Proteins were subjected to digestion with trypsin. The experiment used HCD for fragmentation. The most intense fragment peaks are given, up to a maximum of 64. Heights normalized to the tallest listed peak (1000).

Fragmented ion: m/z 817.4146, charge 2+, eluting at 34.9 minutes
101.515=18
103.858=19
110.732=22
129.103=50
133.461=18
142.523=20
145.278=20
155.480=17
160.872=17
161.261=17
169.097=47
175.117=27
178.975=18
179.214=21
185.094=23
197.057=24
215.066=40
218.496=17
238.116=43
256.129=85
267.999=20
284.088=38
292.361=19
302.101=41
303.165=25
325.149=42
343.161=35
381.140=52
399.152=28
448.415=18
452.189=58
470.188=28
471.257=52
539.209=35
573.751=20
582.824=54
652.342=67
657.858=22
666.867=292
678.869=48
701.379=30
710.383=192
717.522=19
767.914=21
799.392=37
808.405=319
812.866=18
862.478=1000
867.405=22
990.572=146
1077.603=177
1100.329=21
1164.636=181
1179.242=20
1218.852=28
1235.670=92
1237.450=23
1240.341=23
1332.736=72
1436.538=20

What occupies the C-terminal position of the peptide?
Arginine, written R.

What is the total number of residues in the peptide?
15 residues in total.

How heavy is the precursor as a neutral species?
1632.815 Da, found by subtracting 1.00728 from the m/z and multiplying the difference by 2.

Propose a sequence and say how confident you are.
[Acetyl]-GDSPASSKPISINYR
Chance of being right: 0.99

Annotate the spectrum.
169.097 PA internal | 175.117 y1 | 197.057 b2-H2O | 215.066 b2 | 238.116 SPA-H2O internal | 256.129 SPA internal | 284.088 b3-H2O | 302.101 b3 | 303.165 SSK internal | 343.161 SPAS internal | 381.140 b4-H2O | 399.152 b4 | 470.188 b5 | 471.257 PASSK internal | 539.209 b6-H2O | 582.824 y10^2+ | 652.342 y5 | 657.858 y12-H2O^2+ | 666.867 y12^2+ | 701.379 y13-H2O^2+ | 710.383 y13^2+ | 808.405 prec-H2O^2+ | 862.478 y7 | 990.572 y8 | 1077.603 y9 | 1164.636 y10 | 1235.670 y11 | 1332.736 y12

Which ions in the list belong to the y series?
y1, y5, y7, y8, y9, y10, y11, y12 and y13.

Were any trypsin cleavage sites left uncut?
It has none.

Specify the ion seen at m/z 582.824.
The signal at m/z 582.824 corresponds to y10^2+, namely the last 10 residues (SSKPISINYR), charge 2+.